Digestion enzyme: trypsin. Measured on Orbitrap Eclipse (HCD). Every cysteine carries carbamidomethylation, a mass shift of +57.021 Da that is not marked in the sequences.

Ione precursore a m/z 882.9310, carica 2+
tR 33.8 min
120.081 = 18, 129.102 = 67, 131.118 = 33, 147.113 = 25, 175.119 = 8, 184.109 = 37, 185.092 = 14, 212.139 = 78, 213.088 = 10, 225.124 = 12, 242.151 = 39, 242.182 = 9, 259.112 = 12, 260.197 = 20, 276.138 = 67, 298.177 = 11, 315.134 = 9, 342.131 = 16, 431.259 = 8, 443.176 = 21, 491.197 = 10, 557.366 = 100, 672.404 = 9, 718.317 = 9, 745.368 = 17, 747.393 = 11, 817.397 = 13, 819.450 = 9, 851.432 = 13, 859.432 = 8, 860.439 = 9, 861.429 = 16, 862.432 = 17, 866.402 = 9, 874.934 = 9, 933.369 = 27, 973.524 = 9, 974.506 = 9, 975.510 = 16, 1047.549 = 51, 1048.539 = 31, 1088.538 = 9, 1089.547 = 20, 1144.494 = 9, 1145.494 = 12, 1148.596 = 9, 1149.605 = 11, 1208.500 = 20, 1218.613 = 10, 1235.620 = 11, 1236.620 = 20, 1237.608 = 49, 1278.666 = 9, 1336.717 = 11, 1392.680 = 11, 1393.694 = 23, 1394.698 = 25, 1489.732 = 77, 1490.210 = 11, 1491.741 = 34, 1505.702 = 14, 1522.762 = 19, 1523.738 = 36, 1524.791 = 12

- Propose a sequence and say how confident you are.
  1) M(+15.99)KPDETPMFDPSLLK | almost certain, 99%

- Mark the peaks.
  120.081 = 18 imm. F, 129.102 = 67 y1-H2O, 131.118 = 33 ?, 147.113 = 25 y1, 175.119 = 8 ?, 184.109 = 37 ?, 185.092 = 14 ?, 212.139 = 78 b2-CH4SO, 213.088 = 10 ?, 225.124 = 12 ?, 242.151 = 39 ?, 242.182 = 9 ?, 259.112 = 12 b2-NH3, 260.197 = 20 y2, 276.138 = 67 b2, 298.177 = 11 internal-PSL, 315.134 = 9 ?, 342.131 = 16 internal-PDE, 431.259 = 8 ?, 443.176 = 21 internal-PDET, 491.197 = 10 internal-PMFD, 557.366 = 100 y5, 672.404 = 9 y6, 718.317 = 9 b6, 745.368 = 17 y13++, 747.393 = 11 ?, 817.397 = 13 ?, 819.450 = 9 y7, 851.432 = 13 ?, 859.432 = 8 ?, 860.439 = 9 ?, 861.429 = 16 ?, 862.432 = 17 ?, 866.402 = 9 ?, 874.934 = 9 ?, 933.369 = 27 ?, 973.524 = 9 ?, 974.506 = 9 ?, 975.510 = 16 ?, 1047.549 = 51 y9, 1048.539 = 31 ?, 1088.538 = 9 ?, 1089.547 = 20 ?, 1144.494 = 9 b10-CH4SO, 1145.494 = 12 b10-CH4SO isotope, 1148.596 = 9 y10, 1149.605 = 11 y10 isotope, 1208.500 = 20 b10, 1218.613 = 10 ?, 1235.620 = 11 ?, 1236.620 = 20 ?, 1237.608 = 49 ?, 1278.666 = 9 ?, 1336.717 = 11 ?, 1392.680 = 11 y12, 1393.694 = 23 ?, 1394.698 = 25 ?, 1489.732 = 77 y13, 1490.210 = 11 ?, 1491.741 = 34 ?, 1505.702 = 14 ?, 1522.762 = 19 ?, 1523.738 = 36 ?, 1524.791 = 12 ?

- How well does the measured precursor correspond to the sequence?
  The calculated m/z is 882.9310, so the error is 0.0 ppm.

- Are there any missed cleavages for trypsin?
  Zero missed sites.